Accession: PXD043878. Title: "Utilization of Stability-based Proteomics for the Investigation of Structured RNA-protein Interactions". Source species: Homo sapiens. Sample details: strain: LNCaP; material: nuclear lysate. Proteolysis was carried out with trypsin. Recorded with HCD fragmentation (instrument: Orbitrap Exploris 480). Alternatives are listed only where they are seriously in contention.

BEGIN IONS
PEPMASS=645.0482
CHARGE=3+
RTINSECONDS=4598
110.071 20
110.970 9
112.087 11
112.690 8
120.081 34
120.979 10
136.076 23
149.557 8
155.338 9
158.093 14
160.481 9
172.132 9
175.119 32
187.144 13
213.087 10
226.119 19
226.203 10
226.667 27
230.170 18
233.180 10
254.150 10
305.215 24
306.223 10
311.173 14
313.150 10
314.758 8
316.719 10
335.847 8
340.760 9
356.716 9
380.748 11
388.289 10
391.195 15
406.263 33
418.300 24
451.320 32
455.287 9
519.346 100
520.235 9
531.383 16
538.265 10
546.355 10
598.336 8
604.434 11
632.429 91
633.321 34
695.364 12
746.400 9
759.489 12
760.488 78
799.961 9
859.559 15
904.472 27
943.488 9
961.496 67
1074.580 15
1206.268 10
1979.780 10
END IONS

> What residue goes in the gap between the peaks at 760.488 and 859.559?
The observed gap, 99.071, agrees with the residue mass of valine (V), 99.068.

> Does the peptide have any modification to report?
Yes (a TMTpro tag on the N-terminus).

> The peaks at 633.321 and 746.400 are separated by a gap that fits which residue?
The gap comes to 113.079. The residue that fits is leucine or isoleucine (L/I), residue mass 113.084.

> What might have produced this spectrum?
(tmtpro)-TLLQVLGGTILESER
Certainty: confident
Not ruled out: none close

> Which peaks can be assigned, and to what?
  175.12 y1
  391.20 y3
  520.24 y4
  633.32 y5
  746.40 y6
  904.47 y8
  961.50 y9
  1074.58 y10
  406.26 b1
  519.35 b2
  632.43 b3
  760.49 b4
  859.56 b5
  158.09 y1-NH3
  943.49 y9-H2O
  604.43 a3
  112.09 R-NH3 immonium
  305.22 tag ion

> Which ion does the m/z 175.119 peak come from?
At m/z 175.119 the ion is y1, which denotes the last residue (R), charge 1+.

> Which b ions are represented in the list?
b1, b2, b3, b4 and b5.